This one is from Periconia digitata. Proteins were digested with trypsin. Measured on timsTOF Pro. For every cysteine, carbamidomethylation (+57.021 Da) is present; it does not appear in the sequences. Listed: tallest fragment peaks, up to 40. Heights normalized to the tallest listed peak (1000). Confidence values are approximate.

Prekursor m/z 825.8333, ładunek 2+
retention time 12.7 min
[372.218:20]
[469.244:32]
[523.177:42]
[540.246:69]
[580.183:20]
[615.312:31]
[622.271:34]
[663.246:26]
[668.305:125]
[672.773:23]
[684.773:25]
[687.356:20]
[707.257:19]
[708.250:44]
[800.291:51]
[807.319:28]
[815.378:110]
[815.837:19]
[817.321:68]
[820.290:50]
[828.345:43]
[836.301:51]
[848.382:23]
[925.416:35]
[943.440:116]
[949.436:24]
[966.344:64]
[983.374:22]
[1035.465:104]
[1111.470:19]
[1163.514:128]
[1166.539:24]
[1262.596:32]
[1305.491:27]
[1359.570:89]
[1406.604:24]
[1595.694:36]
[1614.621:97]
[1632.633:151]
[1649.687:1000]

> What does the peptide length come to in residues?
A total of 13 residues.

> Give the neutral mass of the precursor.
From (m/z − 1.00728) × 2 we get 1649.652 Da.

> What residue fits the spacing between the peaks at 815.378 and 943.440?
The peaks are 128.062 apart, matching glutamine (Q) with residue mass 128.059.

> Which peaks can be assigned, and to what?
m/z 540.246: y(4)
m/z 668.305: y(5)
m/z 815.378: y(6)
m/z 943.440: y(7)
m/z 622.271: y(10) 2+
m/z 523.177: b(4)
m/z 580.183: b(5)
m/z 708.250: b(6)
m/z 836.301: b(7)
m/z 983.374: b(8)
m/z 1111.470: y(9)-NH3
m/z 966.344: b(8)-NH3
m/z 817.321: p-NH3 2+

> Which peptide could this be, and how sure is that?
EYDDGQQFQQQQH
Confidence: 0.99

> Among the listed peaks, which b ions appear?
b4, b5, b6, b7 and b8.

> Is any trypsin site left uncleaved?
There are none.

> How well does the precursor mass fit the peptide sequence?
From the calculated m/z, 825.8426, an error of -11.2 ppm follows.

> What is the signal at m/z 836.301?
The identity of the m/z 836.301 peak is b(7): the first 7 residues (EYDDGQQ), charge 1+.